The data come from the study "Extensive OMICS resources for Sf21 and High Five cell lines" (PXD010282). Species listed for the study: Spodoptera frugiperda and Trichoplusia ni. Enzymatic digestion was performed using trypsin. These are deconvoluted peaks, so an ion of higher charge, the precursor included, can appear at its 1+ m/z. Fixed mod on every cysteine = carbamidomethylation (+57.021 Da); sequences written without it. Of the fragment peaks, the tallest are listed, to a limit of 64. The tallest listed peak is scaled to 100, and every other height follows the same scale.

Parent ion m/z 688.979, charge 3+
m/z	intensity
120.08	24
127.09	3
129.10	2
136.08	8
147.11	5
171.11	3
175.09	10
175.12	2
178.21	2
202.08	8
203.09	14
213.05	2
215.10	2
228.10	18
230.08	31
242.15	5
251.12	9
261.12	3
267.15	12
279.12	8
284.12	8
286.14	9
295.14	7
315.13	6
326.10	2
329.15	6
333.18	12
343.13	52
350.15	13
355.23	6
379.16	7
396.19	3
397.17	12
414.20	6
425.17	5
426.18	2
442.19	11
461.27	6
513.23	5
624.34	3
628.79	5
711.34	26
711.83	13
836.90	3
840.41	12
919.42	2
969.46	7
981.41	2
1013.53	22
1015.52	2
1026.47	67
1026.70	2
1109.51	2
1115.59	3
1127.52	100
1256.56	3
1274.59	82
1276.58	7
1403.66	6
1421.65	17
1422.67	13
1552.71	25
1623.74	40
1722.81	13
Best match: [+42.0106]-ANDVAMFFTGEESYKGEK (confident, 99%)
Chemical formula: C91H133N21O32S
Backbone bonds with an ion: 14 of 17
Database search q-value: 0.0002
Taxon: Trichoplusia ni
Neutral mass: 2063.915 Da
Order not shown by the fragments: A1-N2, E12-S13, G16-E17
Fragment assignments:
147.11: y1
333.18: y3
461.27: y4
624.34: y5
840.41: y7
969.46: y8
1026.47: y9
1127.52: y10
1274.59: y11
1421.65: y12
1552.71: y13
1623.74: y14
1722.81: y15
919.42: y16++
228.10: b2
343.13: b3
442.19: b4
513.23: b5
129.10: y1-H2O
1109.51: y10-H2O
628.79: y11-H2O++
1403.66: y12-H2O
326.10: b3-NH3
425.17: b4-NH3
315.13: a3
414.20: a4
171.11: internal VA
175.09: internal AM-CO
202.08: internal ND-CO
203.09: internal AM
215.10: internal DV
230.08: internal ND
251.12: internal MF-CO
267.15: internal FF-CO
279.12: internal MF
286.14: internal DVA
295.14: internal FF
329.15: internal NDV
350.15: internal AMF
396.19: internal FFT
426.18: internal MFF
120.08: Imm-F
136.08: Imm-Y